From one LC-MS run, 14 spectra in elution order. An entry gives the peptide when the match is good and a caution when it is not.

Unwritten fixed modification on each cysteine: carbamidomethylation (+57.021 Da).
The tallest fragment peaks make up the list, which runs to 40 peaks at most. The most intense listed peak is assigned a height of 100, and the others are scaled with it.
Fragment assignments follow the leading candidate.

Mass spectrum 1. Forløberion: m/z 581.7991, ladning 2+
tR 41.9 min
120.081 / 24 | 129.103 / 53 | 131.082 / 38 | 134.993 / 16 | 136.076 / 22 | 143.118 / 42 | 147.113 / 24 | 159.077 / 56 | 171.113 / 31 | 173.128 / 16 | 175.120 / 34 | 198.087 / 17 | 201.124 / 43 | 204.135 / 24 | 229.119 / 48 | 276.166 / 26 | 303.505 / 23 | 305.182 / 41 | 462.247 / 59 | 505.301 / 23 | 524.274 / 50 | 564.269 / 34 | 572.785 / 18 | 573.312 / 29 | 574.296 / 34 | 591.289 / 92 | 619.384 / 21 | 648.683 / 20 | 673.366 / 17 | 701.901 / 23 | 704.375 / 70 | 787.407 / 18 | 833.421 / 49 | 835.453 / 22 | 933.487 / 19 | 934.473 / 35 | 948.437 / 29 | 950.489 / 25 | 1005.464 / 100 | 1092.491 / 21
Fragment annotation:
175.120  y1 +R
574.296  y5
673.366  y6 +V
787.407  y7 +N
934.473  y8 +F
229.119  b2 +VE
201.124  a2
120.081  immonium F
ID: VEFNVVQGN[Deamidated]R
Reliability: weak
Other contenders: VEFNVVQ[Deamidated]GNR (very weak)
Positional isomers that this scan does not fully resolve.
Neutral mass: 1161.584 Da

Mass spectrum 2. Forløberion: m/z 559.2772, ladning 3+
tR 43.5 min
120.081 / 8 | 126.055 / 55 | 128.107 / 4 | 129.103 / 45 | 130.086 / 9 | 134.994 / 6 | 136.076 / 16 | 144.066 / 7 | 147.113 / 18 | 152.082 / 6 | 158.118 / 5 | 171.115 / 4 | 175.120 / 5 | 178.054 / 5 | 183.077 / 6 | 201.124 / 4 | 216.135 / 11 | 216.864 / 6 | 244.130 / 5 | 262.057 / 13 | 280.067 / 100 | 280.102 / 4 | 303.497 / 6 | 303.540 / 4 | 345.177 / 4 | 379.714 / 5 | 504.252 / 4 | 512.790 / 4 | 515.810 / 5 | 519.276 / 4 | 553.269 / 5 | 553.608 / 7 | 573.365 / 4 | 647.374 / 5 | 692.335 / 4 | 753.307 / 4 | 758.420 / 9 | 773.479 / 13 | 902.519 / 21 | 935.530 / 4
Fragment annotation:
147.113  y1 +K
519.276  y5
647.374  y6 +K
512.790  y9^2+ +TYL
692.335  y12^2+ +DED
753.307  b6
129.103  y1-18
130.086  y1-17
201.124  y2-17
152.082  a1
553.269  precursor-18^3+
553.608  precursor-17^3+
136.076  immonium Y
ID: [Acetyl]-HIDEDTYLKDVSAK
Reliability: weak
Neutral mass: 1674.810 Da

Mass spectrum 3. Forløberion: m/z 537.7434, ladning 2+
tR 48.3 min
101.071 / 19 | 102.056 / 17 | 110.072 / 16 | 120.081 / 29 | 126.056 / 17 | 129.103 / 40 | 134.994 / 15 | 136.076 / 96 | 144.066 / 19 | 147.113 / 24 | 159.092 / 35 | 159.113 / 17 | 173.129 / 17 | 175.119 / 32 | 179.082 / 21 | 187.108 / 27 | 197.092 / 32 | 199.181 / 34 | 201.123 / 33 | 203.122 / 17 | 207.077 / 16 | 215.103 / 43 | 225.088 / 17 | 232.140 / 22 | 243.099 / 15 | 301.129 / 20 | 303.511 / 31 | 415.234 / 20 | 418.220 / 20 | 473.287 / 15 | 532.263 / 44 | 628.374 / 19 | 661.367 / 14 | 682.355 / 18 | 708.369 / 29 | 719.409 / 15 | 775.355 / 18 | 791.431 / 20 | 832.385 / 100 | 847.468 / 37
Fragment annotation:
175.119  y1 +R
232.140  y2 +G
418.220  y3 +W
532.263  y4 +N
832.385  y7 +GGW
243.099  b2 +[Acetyl]-EA
225.088  b2-18
144.066  a1
215.103  a2
301.129  internal-GGW
102.056  immonium E
159.092  immonium W
ID: [Acetyl]-EAGGWNWGR
Reliability: moderate
Neutral mass: 1073.472 Da

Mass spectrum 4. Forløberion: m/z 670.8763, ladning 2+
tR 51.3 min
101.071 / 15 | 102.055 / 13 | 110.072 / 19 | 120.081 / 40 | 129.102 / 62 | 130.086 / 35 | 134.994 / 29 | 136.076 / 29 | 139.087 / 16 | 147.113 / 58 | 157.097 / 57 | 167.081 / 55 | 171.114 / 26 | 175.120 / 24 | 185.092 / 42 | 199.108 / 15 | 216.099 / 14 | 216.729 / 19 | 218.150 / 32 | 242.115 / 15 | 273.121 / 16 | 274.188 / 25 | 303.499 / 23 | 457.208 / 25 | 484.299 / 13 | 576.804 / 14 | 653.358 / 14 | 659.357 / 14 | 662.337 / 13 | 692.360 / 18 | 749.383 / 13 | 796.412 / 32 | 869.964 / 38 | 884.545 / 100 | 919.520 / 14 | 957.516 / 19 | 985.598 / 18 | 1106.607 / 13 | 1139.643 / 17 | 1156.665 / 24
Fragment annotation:
147.113  y1 +K
218.150  y2 +A
884.545  y8
985.598  y9 +T
1156.665  y11 +GN
185.092  b2 +[Acetyl]-AA
242.115  b3 +G
457.208  b5 +NT
129.102  y1-18
130.086  y1-17
484.299  y9-18^2+
1139.643  y11-17
167.081  b2-18
157.097  a2
171.114  internal-TP-28
199.108  internal-TP
216.099  internal-NT
273.121  internal-GNT
102.055  immonium E
ID: [Acetyl]-AAGNTPTELLLAK
Reliability: moderate
Neutral mass: 1339.738 Da

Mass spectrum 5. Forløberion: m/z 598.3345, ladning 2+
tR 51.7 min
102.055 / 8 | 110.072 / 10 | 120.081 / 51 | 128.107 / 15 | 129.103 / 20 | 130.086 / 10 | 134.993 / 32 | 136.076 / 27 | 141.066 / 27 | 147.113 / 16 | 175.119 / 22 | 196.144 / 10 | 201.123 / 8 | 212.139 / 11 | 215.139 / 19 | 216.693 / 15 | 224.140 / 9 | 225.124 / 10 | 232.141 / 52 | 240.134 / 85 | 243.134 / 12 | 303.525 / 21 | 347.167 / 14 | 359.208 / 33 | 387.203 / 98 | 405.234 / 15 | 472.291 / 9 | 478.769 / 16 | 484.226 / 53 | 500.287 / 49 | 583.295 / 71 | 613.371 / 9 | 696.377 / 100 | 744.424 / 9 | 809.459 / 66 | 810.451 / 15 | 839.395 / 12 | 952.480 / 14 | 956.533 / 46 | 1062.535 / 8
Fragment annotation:
175.119  y1 +R
232.141  y2 +G
347.167  y3 +D
484.226  y4 +H
583.295  y5 +V
696.377  y6 +L
809.459  y7 +L
405.234  y7^2+
956.533  y8 +F
478.769  y8^2+
141.066  b2 +[Delta:H(2)C(2)]-GG
240.134  b3 +V
387.203  b4 +F
500.287  b5 +L
613.371  b6 +L
212.139  a3
359.208  a4
472.291  a5
110.072  immonium H
120.081  immonium F
ID: [Delta:H(2)C(2)]-GGVFLLVHDGR
Reliability: strong
Monoisotopic mass: 1194.6509 Da
Neutral mass: 1194.654 Da
Order not shown by the fragments: G1-G2

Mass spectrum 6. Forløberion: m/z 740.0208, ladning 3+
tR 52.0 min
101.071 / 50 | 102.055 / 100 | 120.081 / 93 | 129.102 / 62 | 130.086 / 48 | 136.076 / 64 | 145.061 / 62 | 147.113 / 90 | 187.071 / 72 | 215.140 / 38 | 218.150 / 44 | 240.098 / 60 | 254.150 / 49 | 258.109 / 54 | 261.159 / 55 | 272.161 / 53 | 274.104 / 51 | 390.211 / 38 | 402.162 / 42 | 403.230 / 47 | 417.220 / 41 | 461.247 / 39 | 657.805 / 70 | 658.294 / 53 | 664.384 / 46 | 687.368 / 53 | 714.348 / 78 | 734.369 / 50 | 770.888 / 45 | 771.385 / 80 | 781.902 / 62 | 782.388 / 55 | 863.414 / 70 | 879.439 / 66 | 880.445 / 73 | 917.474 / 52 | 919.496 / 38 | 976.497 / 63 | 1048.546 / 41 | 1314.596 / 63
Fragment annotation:
147.113  y1 +K
771.385  y6
1314.596  y11
657.805  y11^2+
714.348  y12^2+ +I
770.888  y13^2+ +L
145.061  b2 +SG
274.104  b3 +E
402.162  b4 +Q
129.102  y1-18
130.086  y1-17
101.071  immonium Q
102.055  immonium E
120.081  immonium F
ID: SGEQQFLIADEDIHMNIEK isolated at M+1
Reliability: moderate
Other contenders: SGEQQ[Deamidated]FLIADEDIHMNIEK (very weak)
The 1 Da shift has two readings: isotope or deamidation.
Neutral mass: 2217.041 Da (M+1 peak)

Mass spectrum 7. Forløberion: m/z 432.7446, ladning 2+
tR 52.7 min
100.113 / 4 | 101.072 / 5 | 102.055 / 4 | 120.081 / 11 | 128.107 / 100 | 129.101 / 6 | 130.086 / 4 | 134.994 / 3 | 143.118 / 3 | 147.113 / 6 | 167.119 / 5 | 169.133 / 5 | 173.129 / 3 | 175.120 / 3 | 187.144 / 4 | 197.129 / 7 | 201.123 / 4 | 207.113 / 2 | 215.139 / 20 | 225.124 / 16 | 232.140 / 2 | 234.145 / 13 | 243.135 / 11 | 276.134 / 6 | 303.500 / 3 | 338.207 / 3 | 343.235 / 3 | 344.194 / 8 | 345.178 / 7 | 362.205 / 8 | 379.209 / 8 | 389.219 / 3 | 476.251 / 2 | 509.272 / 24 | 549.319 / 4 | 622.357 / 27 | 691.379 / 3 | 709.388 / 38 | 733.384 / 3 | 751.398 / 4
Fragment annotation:
147.113  y1 +K
234.145  y2 +S
362.205  y3 +Q
509.272  y4 +F
622.357  y5 +L
709.388  y6 +S
243.135  b2 +[Acetyl]-IS
129.101  y1-18
130.086  y1-17
344.194  y3-18
345.178  y3-17
691.379  y6-18
225.124  b2-18
338.207  b3-18
128.107  a1
215.139  a2
173.129  internal-SL-28
201.123  internal-SL
276.134  internal-FQ
389.219  internal-LFQ
476.251  internal-SLFQ
101.072  immonium Q
120.081  immonium F
ID: [Acetyl]-ISLFQSK
Reliability: strong
Monoisotopic mass: 863.4753 Da
Neutral mass: 863.475 Da
Order not shown by the fragments: none

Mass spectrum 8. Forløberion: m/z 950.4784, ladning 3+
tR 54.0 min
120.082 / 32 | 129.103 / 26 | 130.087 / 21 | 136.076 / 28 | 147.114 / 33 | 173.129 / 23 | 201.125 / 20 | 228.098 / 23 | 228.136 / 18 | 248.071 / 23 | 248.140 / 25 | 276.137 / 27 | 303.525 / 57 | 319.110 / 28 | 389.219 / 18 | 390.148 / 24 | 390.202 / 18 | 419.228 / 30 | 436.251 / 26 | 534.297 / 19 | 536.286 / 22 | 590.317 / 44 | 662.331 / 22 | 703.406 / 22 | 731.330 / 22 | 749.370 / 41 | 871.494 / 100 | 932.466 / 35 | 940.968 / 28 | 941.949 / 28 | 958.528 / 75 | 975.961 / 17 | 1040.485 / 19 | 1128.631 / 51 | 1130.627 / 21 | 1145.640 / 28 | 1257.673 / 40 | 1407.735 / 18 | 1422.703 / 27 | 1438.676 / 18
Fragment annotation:
147.114  y1 +K
390.202  y3 +DQ
590.317  y5 +SI
703.406  y6 +I
871.494  y8 +PA
436.251  y8^2+
958.528  y9 +S
1128.631  y11 +GL
1257.673  y12 +E
276.137  b2 +QF
389.219  b3 +L
129.103  y1-18
130.087  y1-17
248.140  a2
173.129  internal-SI-28
201.125  internal-SI
120.082  immonium F
ID: QFLGQM[Oxidation]DKPDVDSIEGLSPAISIDQK isolated at M+2
Reliability: strong
Monoisotopic mass: 2846.4008 Da
Neutral mass: 2848.413 Da (M+2 peak)
Order not shown by the fragments: Q1-F2, G4-I14, G16-L17, P19-A20, S22-I23, D24-Q25

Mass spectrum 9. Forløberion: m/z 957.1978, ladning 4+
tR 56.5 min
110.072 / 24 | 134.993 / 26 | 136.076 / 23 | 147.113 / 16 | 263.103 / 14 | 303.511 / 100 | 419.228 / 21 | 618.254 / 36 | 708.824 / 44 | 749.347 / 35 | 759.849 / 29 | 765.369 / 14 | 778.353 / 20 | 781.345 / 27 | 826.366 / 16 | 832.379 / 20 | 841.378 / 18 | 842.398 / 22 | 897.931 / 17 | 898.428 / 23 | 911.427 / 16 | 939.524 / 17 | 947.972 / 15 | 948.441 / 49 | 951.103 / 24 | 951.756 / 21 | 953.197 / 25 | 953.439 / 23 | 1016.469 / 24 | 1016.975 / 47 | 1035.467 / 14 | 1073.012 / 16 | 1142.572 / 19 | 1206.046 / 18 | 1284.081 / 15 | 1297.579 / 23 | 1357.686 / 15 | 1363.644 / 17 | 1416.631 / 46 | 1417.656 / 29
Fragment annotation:
1416.631  y11
708.824  y11^2+
765.369  y12^2+ +L
1016.469  y16^2+
1073.012  y17^2+ +L
1284.081  y21^2+
759.849  b15^2+
841.378  b16^2+ +Y
897.931  b17^2+ +L
1035.467  b19^2+ +GW[Dioxidation]
832.379  b16-18^2+
110.072  immonium H
136.076  immonium Y
898.428  b17^2+ isotope
1016.975  y16^2+ isotope
ID: LAHEQLHNGTGTGSDYLGW[Dioxidation]INLPFDYDKEEFAR
Reliability: weak
Neutral mass: 3824.762 Da

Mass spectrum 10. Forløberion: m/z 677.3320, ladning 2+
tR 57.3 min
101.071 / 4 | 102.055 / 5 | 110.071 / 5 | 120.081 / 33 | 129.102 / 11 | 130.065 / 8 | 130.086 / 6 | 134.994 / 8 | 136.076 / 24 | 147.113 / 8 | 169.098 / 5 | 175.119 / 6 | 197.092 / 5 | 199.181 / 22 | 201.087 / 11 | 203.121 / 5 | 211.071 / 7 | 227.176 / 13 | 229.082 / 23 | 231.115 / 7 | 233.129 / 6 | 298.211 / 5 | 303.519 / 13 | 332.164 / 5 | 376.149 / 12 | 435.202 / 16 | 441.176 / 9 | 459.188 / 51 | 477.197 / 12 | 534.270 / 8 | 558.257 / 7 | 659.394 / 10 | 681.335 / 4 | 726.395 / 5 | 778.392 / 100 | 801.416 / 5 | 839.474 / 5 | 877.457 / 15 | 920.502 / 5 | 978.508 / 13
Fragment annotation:
147.113  y1 +K
435.202  y4 +CGA
534.270  y5 +V
681.335  y6 +F
778.392  y7 +P
877.457  y8 +V
978.508  y9 +T
229.082  b2 +[Acetyl]-AD
376.149  b3 +F
477.197  b4 +T
129.102  y1-18
130.086  y1-17
211.071  b2-18
459.188  b4-18
558.257  b5-18
201.087  a2
120.081  immonium F
ID: [Acetyl]-ADFTVPFVCGAK
Reliability: strong
Monoisotopic mass: 1352.6435 Da
Neutral mass: 1352.649 Da
Order not shown by the fragments: A1-D2, C9-A11

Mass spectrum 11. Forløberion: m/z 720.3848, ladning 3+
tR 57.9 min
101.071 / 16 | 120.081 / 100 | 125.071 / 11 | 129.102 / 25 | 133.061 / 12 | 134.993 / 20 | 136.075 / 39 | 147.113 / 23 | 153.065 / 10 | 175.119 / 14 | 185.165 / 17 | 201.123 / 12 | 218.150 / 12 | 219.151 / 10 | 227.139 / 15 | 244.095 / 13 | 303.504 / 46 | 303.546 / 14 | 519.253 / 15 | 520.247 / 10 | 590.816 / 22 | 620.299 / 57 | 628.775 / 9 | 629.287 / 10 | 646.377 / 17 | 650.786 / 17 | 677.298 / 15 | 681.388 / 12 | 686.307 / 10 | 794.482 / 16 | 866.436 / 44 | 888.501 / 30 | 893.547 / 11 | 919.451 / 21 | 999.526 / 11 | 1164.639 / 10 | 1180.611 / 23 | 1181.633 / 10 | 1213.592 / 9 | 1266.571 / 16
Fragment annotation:
175.119  y1 +R
519.253  y4 +NTE
620.299  y5 +T
866.436  y7 +FV
681.388  b6
794.482  b7 +L
893.547  b8 +V
1180.611  b11 +GDD
590.816  b11^2+
201.123  internal-VT
101.071  immonium Q
120.081  immonium F
ID: [Delta:H(2)C(2)]-LGDKIQLVGDDLFVTNTER
Reliability: very weak
Neutral mass: 2158.133 Da

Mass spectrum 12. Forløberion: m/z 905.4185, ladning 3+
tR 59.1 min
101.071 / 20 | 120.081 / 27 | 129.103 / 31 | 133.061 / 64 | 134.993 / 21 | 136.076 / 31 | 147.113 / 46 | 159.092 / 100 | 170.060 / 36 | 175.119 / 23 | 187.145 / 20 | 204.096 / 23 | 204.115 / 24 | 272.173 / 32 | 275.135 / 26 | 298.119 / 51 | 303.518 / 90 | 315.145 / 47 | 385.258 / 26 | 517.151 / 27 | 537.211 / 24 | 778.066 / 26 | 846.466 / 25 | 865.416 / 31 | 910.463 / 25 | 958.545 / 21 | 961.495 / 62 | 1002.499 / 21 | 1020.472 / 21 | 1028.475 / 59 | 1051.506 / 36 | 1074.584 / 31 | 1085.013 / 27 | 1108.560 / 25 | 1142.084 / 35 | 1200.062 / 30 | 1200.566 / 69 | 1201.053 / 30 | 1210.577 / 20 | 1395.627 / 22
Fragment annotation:
175.119  y1 +R
272.173  y2 +P
385.258  y3 +L
1051.506  y8
1028.475  y17^2+
1085.013  y18^2+ +L
1200.062  y20^2+ +TE
315.145  b2 +WQ
298.119  b2-17
101.071  immonium Q
120.081  immonium F
159.092  immonium W
1200.566  y20^2+ isotope
ID: WQTELGDQGWNSLFWNNHDLPR isolated at M+1
Reliability: strong
Monoisotopic mass: 2712.2469 Da
Neutral mass: 2713.234 Da (M+1 peak)
Order not shown by the fragments: W1-Q2, T3-E4, G6-F14, W15-D19

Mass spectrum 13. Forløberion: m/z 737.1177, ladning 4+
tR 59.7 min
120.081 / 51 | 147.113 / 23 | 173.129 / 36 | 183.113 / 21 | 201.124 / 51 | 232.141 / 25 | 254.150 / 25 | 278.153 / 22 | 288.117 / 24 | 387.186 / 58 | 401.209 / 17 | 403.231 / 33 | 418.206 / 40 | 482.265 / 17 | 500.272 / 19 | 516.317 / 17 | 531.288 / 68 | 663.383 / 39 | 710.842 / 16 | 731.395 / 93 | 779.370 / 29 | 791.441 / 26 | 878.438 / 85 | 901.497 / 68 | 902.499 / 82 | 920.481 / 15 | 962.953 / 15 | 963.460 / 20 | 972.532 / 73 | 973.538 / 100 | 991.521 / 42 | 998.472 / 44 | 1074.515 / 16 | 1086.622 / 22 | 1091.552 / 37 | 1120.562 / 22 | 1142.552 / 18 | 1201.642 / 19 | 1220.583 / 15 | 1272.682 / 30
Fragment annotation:
232.141  y2 +GR
418.206  y4 +AD
531.288  y5 +L
731.395  y7 +SI
962.953  b18^2+
998.472  b19^2+ +A
403.231  internal-LAFA
120.081  immonium F
963.460  b18^2+ isotope
ID: ASALNDGEKVDWSHAETLAFASILADGR isolated at M+1
Reliability: weak
Neutral mass: 2944.442 Da (M+1 peak)

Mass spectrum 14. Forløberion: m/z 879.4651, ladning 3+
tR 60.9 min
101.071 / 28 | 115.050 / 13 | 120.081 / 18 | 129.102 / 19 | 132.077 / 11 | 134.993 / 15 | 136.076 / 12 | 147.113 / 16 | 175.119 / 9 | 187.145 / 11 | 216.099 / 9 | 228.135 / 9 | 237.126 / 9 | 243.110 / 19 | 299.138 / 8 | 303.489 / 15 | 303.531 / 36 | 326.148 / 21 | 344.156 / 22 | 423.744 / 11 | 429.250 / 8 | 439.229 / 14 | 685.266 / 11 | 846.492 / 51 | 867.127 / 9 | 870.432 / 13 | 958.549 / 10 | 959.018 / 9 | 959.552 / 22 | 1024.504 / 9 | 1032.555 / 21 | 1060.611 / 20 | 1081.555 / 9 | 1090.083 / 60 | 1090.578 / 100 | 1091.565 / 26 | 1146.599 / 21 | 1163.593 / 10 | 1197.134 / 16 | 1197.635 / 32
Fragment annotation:
175.119  y1 +R
846.492  y7
423.744  y7^2+
959.552  y8 +L
1060.611  y9 +T
959.018  y17^2+
1032.555  y18^2+ +F
1090.083  y19^2+ +D
1146.599  y20^2+ +I
1197.134  y21^2+ +T
115.050  b2 +GG
243.110  b3 +Q
344.156  b4 +T
1081.555  y19-17^2+
326.148  b4-18
439.229  b5-18
216.099  internal-NT
101.071  immonium Q
120.081  immonium F
1090.578  y19^2+ isotope
1197.635  y21^2+ isotope
ID: GGQTIDFDLENGTKVTLPIFNTVR isolated at M+1
Reliability: strong
Monoisotopic mass: 2634.3653 Da
Neutral mass: 2635.373 Da (M+1 peak)
Order not shown by the fragments: D8-V15, P18-V23

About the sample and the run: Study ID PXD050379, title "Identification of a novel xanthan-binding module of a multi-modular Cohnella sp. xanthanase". The sample was taken from Cohnella sp. Recorded for this sample: strain: 56 VKM B-36720; genome: JAZDQE000000000; material: culture supernatant (secretome); extract: in-gel tryptic digest. Peptides were produced with trypsin as the protease. MS2 spectra: HCD, acquired on Q Exactive HF.